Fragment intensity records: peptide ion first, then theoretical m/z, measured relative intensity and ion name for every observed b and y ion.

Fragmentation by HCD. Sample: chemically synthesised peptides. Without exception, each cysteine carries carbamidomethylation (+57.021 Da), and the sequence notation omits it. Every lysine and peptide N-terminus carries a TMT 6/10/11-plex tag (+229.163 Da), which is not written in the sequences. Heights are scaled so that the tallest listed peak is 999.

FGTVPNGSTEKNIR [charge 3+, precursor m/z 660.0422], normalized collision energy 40
175.12 -> 480 "y1"; 288.20 -> 80 "y2"; 377.24 -> 230 "b1"; 380.26 -> 110 "y4^2+"; 402.25 -> 60 "y3"; 434.26 -> 240 "b2"; 444.78 -> 30 "y5^2+"; 495.30 -> 20 "y6^2+"; 535.31 -> 999 "b3"; 538.82 -> 30 "y7^2+";
567.33 -> 60 "y8^2+"; 624.35 -> 50 "y9^2+"; 634.38 -> 729 "b4"; 672.88 -> 490 "y10^2+"; 722.41 -> 70 "y11^2+"; 759.50 -> 80 "y4"; 772.93 -> 10 "y12^2+"; 788.94 -> 30 "b11^2+"; 801.44 -> 100 "y13^2+"; 845.47 -> 50 "b6";
845.96 -> 70 "b12^2+"; 902.49 -> 140 "b7"; 1076.63 -> 50 "y7"; 1090.57 -> 30 "b9"; 1133.65 -> 90 "y8"; 1219.62 -> 40 "b10"; 1247.69 -> 110 "y9"; 1344.74 -> 579 "y10"; 1443.81 -> 40 "y11"; 1601.88 -> 30 "y13"

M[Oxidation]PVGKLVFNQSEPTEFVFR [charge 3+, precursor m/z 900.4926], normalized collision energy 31
175.12 -> 200 "y1"; 322.19 -> 40 "y2"; 377.21 -> 440 "b1"; 421.26 -> 40 "y3"; 448.24 -> 30 "y7^2+"; 494.31 -> 50 "b5^2+"; 550.85 -> 130 "b6^2+"; 568.32 -> 90 "y4"; 573.33 -> 40 "b3"; 600.38 -> 300 "b7^2+";
673.92 -> 180 "b8^2+"; 697.37 -> 20 "y5"; 730.94 -> 120 "b9^2+"; 794.97 -> 170 "b10^2+"; 798.41 -> 20 "y6"; 838.48 -> 100 "b11^2+"; 895.47 -> 779 "y7"; 903.01 -> 360 "b12^2+"; 1002.06 -> 20 "b14^2+"; 1024.51 -> 120 "y8";
1064.08 -> 130 "y16^2+"; 1066.58 -> 140 "b15^2+"; 1100.69 -> 10 "b6"; 1111.54 -> 260 "y9"; 1113.61 -> 40 "y17^2+"; 1140.11 -> 80 "b16^2+"; 1162.14 -> 999 "y18^2+"; 1189.65 -> 100 "b17^2+"; 1199.76 -> 20 "b7"; 1263.18 -> 50 "b18^2+";
1346.83 -> 10 "b8"; 1353.64 -> 150 "y11"; 1500.71 -> 210 "y12"; 1599.78 -> 70 "y13"; 1712.86 -> 30 "y14"

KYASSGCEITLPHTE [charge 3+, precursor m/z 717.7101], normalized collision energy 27
148.06 -> 50 "y1"; 249.11 -> 60 "y2"; 294.22 -> 20 "b1^2+"; 386.17 -> 120 "y3"; 411.27 -> 50 "b3^2+"; 454.78 -> 50 "b4^2+"; 483.22 -> 629 "y4"; 498.30 -> 40 "b5^2+"; 526.81 -> 50 "b6^2+"; 606.83 -> 90 "b7^2+";
671.35 -> 509 "b8^2+"; 697.35 -> 60 "y6"; 727.89 -> 539 "b9^2+"; 778.41 -> 999 "b10^2+"; 834.96 -> 549 "b11^2+"; 883.48 -> 20 "b12^2+"

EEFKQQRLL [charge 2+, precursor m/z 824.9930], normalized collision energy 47
245.19 -> 40 "y2"; 359.21 -> 899 "b1"; 401.29 -> 190 "y3"; 488.26 -> 999 "b2"; 496.79 -> 80 "b4^2+"; 529.35 -> 150 "y4"; 560.82 -> 100 "b5^2+"; 624.85 -> 90 "b6^2+"; 635.32 -> 410 "b3"; 657.40 -> 120 "y5";
702.90 -> 40 "b7^2+"; 1014.66 -> 70 "y6"; 1161.73 -> 100 "y7"; 1290.77 -> 100 "y8"

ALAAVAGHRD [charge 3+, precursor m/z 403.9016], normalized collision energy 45
214.11 -> 90 "y3^2+"; 242.62 -> 50 "y4^2+"; 290.15 -> 90 "y2"; 301.21 -> 609 "b1"; 414.29 -> 919 "b2"; 427.20 -> 50 "y3"; 484.23 -> 180 "y4"; 485.33 -> 999 "b3"; 555.26 -> 240 "y5"; 556.37 -> 320 "b4";
654.33 -> 20 "y6"; 655.43 -> 10 "b5"

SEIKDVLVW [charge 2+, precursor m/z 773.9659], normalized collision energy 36
205.10 -> 40 "y1"; 304.17 -> 20 "y2"; 317.20 -> 30 "b1"; 446.24 -> 70 "b2"; 458.80 -> 30 "b4^2+"; 516.32 -> 999 "y4"; 559.33 -> 50 "b3"; 565.84 -> 589 "b6^2+"; 622.39 -> 809 "b7^2+"; 671.92 -> 350 "b8^2+";
988.60 -> 20 "y6"; 1031.61 -> 70 "b5"; 1101.69 -> 10 "y7"; 1130.68 -> 40 "b6"; 1243.77 -> 30 "b7"

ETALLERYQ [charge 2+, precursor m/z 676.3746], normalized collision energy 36
147.08 -> 330 "y1"; 310.14 -> 340 "y2"; 460.26 -> 400 "b2"; 466.24 -> 330 "y3"; 521.81 -> 999 "b7^2+"; 531.30 -> 470 "b3"; 595.28 -> 90 "y4"; 603.34 -> 230 "b8^2+"; 644.38 -> 869 "b4"; 708.37 -> 130 "y5";
757.47 -> 480 "b5"; 821.45 -> 110 "y6"; 886.51 -> 300 "b6"; 892.49 -> 300 "y7"

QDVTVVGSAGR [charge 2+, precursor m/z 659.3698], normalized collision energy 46
175.12 -> 519 "y1"; 232.14 -> 100 "y2"; 303.18 -> 100 "y3"; 358.23 -> 270 "b1"; 390.21 -> 100 "y4"; 447.23 -> 170 "y5"; 473.26 -> 999 "b2"; 546.30 -> 140 "y6"; 572.32 -> 350 "b3"; 645.37 -> 170 "y7";
673.37 -> 619 "b4"; 746.42 -> 120 "y8"; 772.44 -> 270 "b5"; 845.48 -> 310 "y9"; 871.51 -> 50 "b6"; 928.53 -> 40 "b7"; 960.51 -> 90 "y10"; 1015.56 -> 10 "b8"

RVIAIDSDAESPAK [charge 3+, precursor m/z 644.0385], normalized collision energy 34
193.64 -> 10 "b1^2+"; 272.69 -> 410 "y3^2+"; 299.72 -> 20 "b3^2+"; 316.20 -> 110 "y4^2+"; 335.23 -> 40 "b4^2+"; 376.28 -> 260 "y1"; 386.27 -> 20 "b1"; 391.78 -> 60 "b5^2+"; 447.31 -> 290 "y2"; 449.29 -> 509 "b6^2+";
492.81 -> 50 "b7^2+"; 544.37 -> 859 "y3"; 550.32 -> 999 "b8^2+"; 585.84 -> 390 "b9^2+"; 598.42 -> 10 "b3"; 631.40 -> 410 "y4"; 650.36 -> 659 "b10^2+"; 669.46 -> 30 "b4"; 693.87 -> 340 "b11^2+"; 760.44 -> 120 "y5";
782.54 -> 30 "b5"; 831.48 -> 90 "y6"; 897.57 -> 70 "b6"; 946.50 -> 20 "y7"; 984.60 -> 10 "b7"; 1033.54 -> 50 "y8"; 1099.63 -> 90 "b8"; 1170.67 -> 30 "b9"; 1299.71 -> 40 "b10"; 1386.74 -> 20 "b11"

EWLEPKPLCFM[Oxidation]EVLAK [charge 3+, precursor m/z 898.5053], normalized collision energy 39
359.21 -> 717 "b1"; 376.28 -> 538 "y1"; 447.31 -> 487 "y2"; 545.29 -> 563 "b2"; 560.40 -> 487 "y3"; 621.37 -> 717 "b6^2+"; 658.38 -> 487 "b3"; 659.47 -> 282 "y4"; 669.89 -> 77 "b7^2+"; 726.44 -> 359 "b8^2+";
787.42 -> 999 "b4"; 806.45 -> 333 "b9^2+"; 879.99 -> 205 "b10^2+"; 884.47 -> 51 "b5"; 953.50 -> 51 "b11^2+"; 954.05 -> 205 "y12^2+"; 1018.03 -> 102 "b12^2+"; 1067.56 -> 102 "b13^2+"; 1241.73 -> 51 "b6"; 1242.64 -> 51 "y8";
1452.78 -> 51 "y10"

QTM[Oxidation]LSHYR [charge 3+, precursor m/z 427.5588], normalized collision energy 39
175.12 -> 639 "y1"; 238.12 -> 370 "y3^2+"; 281.64 -> 210 "y4^2+"; 338.18 -> 509 "y2"; 358.23 -> 599 "b1"; 459.28 -> 999 "b2"; 475.24 -> 689 "y3"; 562.27 -> 989 "y4"; 606.31 -> 370 "b3"; 675.36 -> 320 "y5"

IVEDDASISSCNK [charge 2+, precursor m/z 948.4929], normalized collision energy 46
343.25 -> 999 "b1"; 376.28 -> 230 "y1"; 442.32 -> 350 "b2"; 490.32 -> 120 "y2"; 571.37 -> 170 "b3"; 650.35 -> 80 "y3"; 686.39 -> 250 "b4"; 737.38 -> 80 "y4"; 801.42 -> 589 "b5"; 824.41 -> 80 "y5";
872.46 -> 170 "b6"; 937.50 -> 20 "y6"; 959.49 -> 130 "b7"

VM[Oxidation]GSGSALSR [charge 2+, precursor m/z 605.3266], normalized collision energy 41
175.12 -> 999 "y1"; 262.15 -> 99 "y2"; 329.24 -> 592 "b1"; 375.24 -> 62 "y3"; 446.27 -> 222 "y4"; 476.27 -> 37 "b2"; 533.30 -> 62 "b3"; 590.33 -> 247 "y6"; 677.36 -> 148 "y7"; 734.38 -> 432 "y8";
764.38 -> 197 "b6"; 835.42 -> 234 "b7"; 881.41 -> 62 "y9"; 948.50 -> 62 "b8"